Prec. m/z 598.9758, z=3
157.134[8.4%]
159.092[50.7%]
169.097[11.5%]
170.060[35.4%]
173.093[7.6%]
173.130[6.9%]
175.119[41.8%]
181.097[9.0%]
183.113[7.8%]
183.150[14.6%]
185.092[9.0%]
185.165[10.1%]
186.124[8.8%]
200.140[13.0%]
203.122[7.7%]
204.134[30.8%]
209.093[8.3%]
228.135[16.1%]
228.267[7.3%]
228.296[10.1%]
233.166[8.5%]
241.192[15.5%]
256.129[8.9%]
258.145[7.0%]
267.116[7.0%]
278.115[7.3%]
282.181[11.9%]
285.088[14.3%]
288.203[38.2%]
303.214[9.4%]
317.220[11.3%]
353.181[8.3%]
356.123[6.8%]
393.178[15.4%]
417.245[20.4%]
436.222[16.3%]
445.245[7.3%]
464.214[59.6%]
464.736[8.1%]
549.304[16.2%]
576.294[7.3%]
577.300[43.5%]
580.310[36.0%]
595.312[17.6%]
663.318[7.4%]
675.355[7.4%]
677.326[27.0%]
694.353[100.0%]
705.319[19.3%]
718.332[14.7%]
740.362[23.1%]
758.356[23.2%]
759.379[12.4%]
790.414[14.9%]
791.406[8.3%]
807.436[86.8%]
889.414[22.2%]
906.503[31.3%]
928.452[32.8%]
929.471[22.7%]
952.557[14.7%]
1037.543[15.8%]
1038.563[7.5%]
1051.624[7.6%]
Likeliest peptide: EPSPALYMVLNYELR
Probability: 0.99
Calculated monoisotopic mass: 1793.9022 Da
Backbone bonds with an ion: 9 of 14
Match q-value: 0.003
Source protein: Methylosome subunit pICln (101742580, A0A8R2AKJ5)
Protein positions: 74-88
Organism: Bombyx mori
Measured neutral mass: 1793.906 Da
Order taken from the database: E1-L6
Annotation:
157.134[8.4%] (none)
159.092[50.7%] (none)
169.097[11.5%] (int PA)
170.060[35.4%] (none)
173.093[7.6%] (none)
173.130[6.9%] (none)
175.119[41.8%] (y1)
181.097[9.0%] (none)
183.113[7.8%] (none)
183.150[14.6%] (none)
185.092[9.0%] (int PS)
185.165[10.1%] (none)
186.124[8.8%] (none)
200.140[13.0%] (int LN-CO)
203.122[7.7%] (none)
204.134[30.8%] (none)
209.093[8.3%] (b2-H2O)
228.135[16.1%] (int LN)
228.267[7.3%] (none)
228.296[10.1%] (none)
233.166[8.5%] (none)
241.192[15.5%] (none)
256.129[8.9%] (int SPA)
258.145[7.0%] (none)
267.116[7.0%] (none)
278.115[7.3%] (int NY)
282.181[11.9%] (int PAL)
285.088[14.3%] (none)
288.203[38.2%] (y2)
303.214[9.4%] (none)
317.220[11.3%] (none)
353.181[8.3%] (int PSPA)
356.123[6.8%] (none)
393.178[15.4%] (b4-H2O)
417.245[20.4%] (y3)
436.222[16.3%] (none)
445.245[7.3%] (y7-NH3++)
464.214[59.6%] (b5-H2O)
464.736[8.1%] (none)
549.304[16.2%] (none)
576.294[7.3%] (none)
577.300[43.5%] (b6-H2O)
580.310[36.0%] (y4)
595.312[17.6%] (b6)
663.318[7.4%] (none)
675.355[7.4%] (int PALYMV)
677.326[27.0%] (y5-NH3)
694.353[100.0%] (y5)
705.319[19.3%] (none)
718.332[14.7%] (none)
740.362[23.1%] (b7-H2O)
758.356[23.2%] (none)
759.379[12.4%] (none)
790.414[14.9%] (y6-NH3)
791.406[8.3%] (none)
807.436[86.8%] (y6)
889.414[22.2%] (b8)
906.503[31.3%] (y7)
928.452[32.8%] (none)
929.471[22.7%] (none)
952.557[14.7%] (none)
1037.543[15.8%] (y8)
1038.563[7.5%] (none)
1051.624[7.6%] (none)

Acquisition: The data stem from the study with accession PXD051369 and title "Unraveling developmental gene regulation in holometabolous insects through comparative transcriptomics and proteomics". The sample was taken from Bombyx mori. The sample: material: whole animal; time: egg, freshly laid (white); stage: egg. Protein digestion was performed with trypsin. Instrument: Orbitrap Exploris 480; fragmentation: HCD.